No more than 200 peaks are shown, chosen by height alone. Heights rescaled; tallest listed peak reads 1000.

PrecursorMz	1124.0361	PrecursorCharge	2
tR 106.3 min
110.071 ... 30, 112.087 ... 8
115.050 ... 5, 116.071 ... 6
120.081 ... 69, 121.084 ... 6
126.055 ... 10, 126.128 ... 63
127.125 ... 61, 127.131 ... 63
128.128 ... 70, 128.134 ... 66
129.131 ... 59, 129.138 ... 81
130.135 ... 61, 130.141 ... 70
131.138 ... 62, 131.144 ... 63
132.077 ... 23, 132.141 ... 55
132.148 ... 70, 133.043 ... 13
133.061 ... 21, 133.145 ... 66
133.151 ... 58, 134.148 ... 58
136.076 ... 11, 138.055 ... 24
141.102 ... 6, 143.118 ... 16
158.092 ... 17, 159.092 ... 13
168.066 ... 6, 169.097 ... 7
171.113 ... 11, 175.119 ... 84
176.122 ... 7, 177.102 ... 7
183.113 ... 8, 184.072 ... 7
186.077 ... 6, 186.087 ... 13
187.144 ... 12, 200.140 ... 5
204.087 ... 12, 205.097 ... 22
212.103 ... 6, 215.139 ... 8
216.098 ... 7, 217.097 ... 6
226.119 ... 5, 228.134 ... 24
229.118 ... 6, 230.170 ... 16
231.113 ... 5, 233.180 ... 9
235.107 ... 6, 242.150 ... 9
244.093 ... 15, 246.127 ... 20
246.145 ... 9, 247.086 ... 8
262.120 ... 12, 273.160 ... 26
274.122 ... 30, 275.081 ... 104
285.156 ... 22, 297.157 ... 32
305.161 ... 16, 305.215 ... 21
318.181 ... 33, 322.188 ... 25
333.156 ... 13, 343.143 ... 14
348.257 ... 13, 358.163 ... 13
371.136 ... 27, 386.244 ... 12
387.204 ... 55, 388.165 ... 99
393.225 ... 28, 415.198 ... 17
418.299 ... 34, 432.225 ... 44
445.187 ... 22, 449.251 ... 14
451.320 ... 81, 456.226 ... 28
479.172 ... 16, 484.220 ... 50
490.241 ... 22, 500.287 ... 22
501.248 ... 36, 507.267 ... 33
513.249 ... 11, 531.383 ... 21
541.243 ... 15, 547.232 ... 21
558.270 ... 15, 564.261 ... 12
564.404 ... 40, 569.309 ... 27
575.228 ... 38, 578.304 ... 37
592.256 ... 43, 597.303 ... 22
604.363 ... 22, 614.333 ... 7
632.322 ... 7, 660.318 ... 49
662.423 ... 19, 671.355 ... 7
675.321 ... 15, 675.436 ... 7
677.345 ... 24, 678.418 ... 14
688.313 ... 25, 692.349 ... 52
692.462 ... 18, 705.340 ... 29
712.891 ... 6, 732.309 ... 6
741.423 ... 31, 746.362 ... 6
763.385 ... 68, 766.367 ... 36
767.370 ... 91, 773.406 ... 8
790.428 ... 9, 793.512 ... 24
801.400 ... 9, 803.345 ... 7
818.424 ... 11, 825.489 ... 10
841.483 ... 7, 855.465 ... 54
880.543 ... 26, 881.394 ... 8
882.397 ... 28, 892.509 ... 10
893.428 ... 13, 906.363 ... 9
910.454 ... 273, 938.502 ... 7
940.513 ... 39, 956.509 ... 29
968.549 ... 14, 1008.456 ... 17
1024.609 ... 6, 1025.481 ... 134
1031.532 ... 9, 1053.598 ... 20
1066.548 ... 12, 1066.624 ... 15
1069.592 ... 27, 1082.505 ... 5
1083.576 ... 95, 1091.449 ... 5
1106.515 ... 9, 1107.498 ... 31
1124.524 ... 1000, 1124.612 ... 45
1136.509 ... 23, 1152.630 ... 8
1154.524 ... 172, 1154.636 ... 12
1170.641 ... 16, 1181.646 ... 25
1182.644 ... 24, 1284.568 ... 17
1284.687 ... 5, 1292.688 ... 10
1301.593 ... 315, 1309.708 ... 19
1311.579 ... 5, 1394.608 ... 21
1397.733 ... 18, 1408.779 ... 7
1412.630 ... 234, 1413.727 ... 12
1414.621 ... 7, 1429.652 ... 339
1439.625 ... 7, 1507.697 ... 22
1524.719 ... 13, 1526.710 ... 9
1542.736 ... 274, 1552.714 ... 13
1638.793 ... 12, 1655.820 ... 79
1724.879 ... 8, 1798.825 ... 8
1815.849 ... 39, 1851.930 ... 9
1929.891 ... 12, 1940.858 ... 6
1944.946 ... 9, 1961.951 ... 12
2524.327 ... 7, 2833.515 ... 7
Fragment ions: 175.119 is y1; 322.188 is y2; 393.225 is y3; 507.267 is y4; 578.304 is y5; 692.349 is y6; 763.385 is y7; 910.454 is y8; 1025.481 is y9; 513.249 is y9++; 1154.524 is y10; 1301.593 is y11; 1429.652 is y12; 1542.736 is y13; 1655.820 is y14; 1815.849 is y15; 1929.891 is y16; 205.097 is b2; 318.181 is b3; 432.225 is b4; 592.256 is b5; 705.340 is b6; 818.424 is b7; 158.092 is y1-NH3; 305.161 is y2-NH3; 490.241 is y4-NH3; 675.321 is y6-NH3; 746.362 is y7-NH3; 893.428 is y8-NH3; 1008.456 is y9-NH3; 1136.509 is y10-H2O; 1284.568 is y11-NH3; 1412.630 is y12-NH3; 1524.719 is y13-H2O; 1638.793 is y14-NH3; 1798.825 is y15-NH3; 415.198 is b4-NH3; 575.228 is b5-NH3; 688.313 is b6-NH3; 801.400 is b7-NH3; 177.102 is a2; 564.261 is a5; 677.345 is a6; 790.428 is a7; 143.118 is internal GI-CO; 171.113 is internal GI; 186.087 is internal AN; 200.140 is internal IN-CO; 228.134 is internal IN; 242.150 is internal IQ; 246.127 is internal C[Carbamidomethyl]L-CO; 247.086 is internal NC[Carbamidomethyl]-CO; 274.122 is internal C[Carbamidomethyl]L; 275.081 is internal NC[Carbamidomethyl]; 285.156 is internal GIN; 333.156 is internal FAN; 387.204 is internal C[Carbamidomethyl]LI; 388.165 is internal INC[Carbamidomethyl]; 445.187 is internal GINC[Carbamidomethyl]; 501.248 is internal INC[Carbamidomethyl]L; 112.087 is imm(R-NH3); 120.081 is imm(F); 133.043 is imm(C(cam)); 126.128 is tag reporter; 127.125 is tag reporter; 127.131 is tag reporter; 128.128 is tag reporter; 128.134 is tag reporter; 129.131 is tag reporter; 129.138 is tag reporter; 130.135 is tag reporter; 130.141 is tag reporter; 131.138 is tag reporter; 131.144 is tag reporter; 132.141 is tag reporter; 132.148 is tag reporter; 133.145 is tag reporter; 133.151 is tag reporter; 134.148 is tag reporter; 121.084 is imm(F) 13C; 176.122 is y1 13C
Likeliest peptide: FGINC[Carbamidomethyl]LIQFEDFANANAFR (99%)
Molecular formula: C102H147N27O29S
Calculated monoisotopic mass: 2246.0579 Da
Precursor error: -0.1 ppm
Share of listed intensity explained: 59%
Bonds covered: 17 of 18

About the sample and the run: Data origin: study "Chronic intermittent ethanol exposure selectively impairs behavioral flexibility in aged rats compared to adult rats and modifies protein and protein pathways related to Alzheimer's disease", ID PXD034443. The analysed material came from Rattus norvegicus. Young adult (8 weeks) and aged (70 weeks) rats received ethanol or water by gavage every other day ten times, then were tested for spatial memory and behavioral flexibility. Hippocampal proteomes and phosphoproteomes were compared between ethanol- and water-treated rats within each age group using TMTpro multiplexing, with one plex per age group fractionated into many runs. Conditions of this sample: material: hippocampus; time: young adult (8 weeks old at start); tmt mix: ethanol gavage and water gavage rats; fraction: 6. The proteins had been digested by trypsin. For these measurements the instrument was Q Exactive HF.